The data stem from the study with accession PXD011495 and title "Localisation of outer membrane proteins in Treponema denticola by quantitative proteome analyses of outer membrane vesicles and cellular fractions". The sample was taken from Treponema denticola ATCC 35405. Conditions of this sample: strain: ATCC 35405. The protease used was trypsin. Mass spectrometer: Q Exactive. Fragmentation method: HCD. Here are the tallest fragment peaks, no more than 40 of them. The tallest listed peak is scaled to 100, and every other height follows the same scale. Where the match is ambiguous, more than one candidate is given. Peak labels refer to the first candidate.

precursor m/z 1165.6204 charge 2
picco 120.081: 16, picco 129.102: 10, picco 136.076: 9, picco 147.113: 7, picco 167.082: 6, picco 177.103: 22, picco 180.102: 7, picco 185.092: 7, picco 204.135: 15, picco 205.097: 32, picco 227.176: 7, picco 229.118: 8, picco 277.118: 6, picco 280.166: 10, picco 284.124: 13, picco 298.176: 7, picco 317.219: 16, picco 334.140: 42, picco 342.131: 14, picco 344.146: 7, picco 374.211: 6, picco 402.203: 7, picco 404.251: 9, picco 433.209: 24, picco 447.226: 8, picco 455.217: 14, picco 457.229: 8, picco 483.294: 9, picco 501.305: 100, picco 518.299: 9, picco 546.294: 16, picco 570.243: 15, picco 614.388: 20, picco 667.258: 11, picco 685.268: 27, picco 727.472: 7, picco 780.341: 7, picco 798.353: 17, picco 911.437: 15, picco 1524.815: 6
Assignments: 120.08 -> F immonium, 129.10 -> y1-H2O, 147.11 -> y1, 167.08 -> internal PS-H2O, 177.10 -> a2, 185.09 -> internal PS, 204.14 -> y2, 205.10 -> b2, 227.18 -> internal LI, 229.12 -> internal EV, 277.12 -> internal FE, 280.17 -> internal IPS-H2O, 298.18 -> internal IPS, 317.22 -> y3, 334.14 -> b3, 342.13 -> internal PDE, 344.15 -> internal IDD, 374.21 -> internal LIM(+15.99), 404.25 -> y4, 433.21 -> b4, 455.22 -> internal PDEI, 457.23 -> internal IDDI, 483.29 -> y5-H2O, 501.31 -> y5, 518.30 -> a5, 546.29 -> b5, 570.24 -> internal PDEID, 614.39 -> y6, 685.27 -> internal PDEIDD, 727.47 -> y7, 1524.82 -> y14
Leading candidate: GFEVLIM(+15.99)PDEIDDIIIPSLGK
Probability: 0.99
Modified residues: oxidation on M7
Theoretical neutral mass: 2329.2127 Da
Mass error: +5.8 ppm
Explained intensity: 84%
Bond coverage: 12 of 20
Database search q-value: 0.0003
From protein: Chaperone protein HtpG (htpG, P61188)
Location: 467-487
Species: Treponema denticola
Measured neutral mass: 2329.226 Da
Order not fixed by the main ion series: G1-F2, I6-M7, P8-I14